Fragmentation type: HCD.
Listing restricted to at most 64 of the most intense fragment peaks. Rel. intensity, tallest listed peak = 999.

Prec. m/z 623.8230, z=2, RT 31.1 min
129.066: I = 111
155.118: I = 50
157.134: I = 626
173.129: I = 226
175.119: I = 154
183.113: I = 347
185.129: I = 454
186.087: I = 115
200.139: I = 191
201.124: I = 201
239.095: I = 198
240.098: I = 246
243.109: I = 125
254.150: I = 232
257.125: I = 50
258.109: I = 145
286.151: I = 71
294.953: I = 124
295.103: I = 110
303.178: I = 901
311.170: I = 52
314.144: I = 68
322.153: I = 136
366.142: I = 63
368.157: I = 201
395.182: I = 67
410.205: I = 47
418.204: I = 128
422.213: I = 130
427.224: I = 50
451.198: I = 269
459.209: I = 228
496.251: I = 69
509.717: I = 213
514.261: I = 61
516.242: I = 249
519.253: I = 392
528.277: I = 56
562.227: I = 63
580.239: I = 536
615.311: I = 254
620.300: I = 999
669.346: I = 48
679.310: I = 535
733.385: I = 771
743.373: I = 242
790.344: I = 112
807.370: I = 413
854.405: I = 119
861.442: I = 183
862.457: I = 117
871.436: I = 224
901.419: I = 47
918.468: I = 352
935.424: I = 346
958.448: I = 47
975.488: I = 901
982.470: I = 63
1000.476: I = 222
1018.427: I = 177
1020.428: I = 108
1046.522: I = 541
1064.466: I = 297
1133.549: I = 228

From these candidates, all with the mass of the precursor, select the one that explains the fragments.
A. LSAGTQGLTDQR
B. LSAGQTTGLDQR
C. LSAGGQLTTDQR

C; LSAGGQLTTDQR. b and y ions matched to peaks: 10 for A, 8 for B and 13 for C.

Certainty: secure
Interpreted peaks: y1 175.119; y2 303.178; y3 418.204; y4 519.253; y5 620.300; y6 733.385; y7 861.442; y8 918.468; y9 975.488; y10 1046.522; y11 1133.549; b2 201.124; b6 514.261; y2-NH3 286.151; b2-H2O 183.113; b3-H2O 254.150; b4-H2O 311.170; b6-H2O 496.251; a2 173.129; prec-NH3(2+) 615.311; int AG 129.066; int GQ 186.087; int GGQ 243.109; int AGGQ 314.144
Further peaks fit a co-eluting peptide: ALEQQVEEM[+15.9949]R, 2+, precursor 624.80. Ions: b2 185.129; y2 322.153; y3 451.198; y4 580.239; y5 679.310; y6 807.370; y7 935.424; y8 1064.466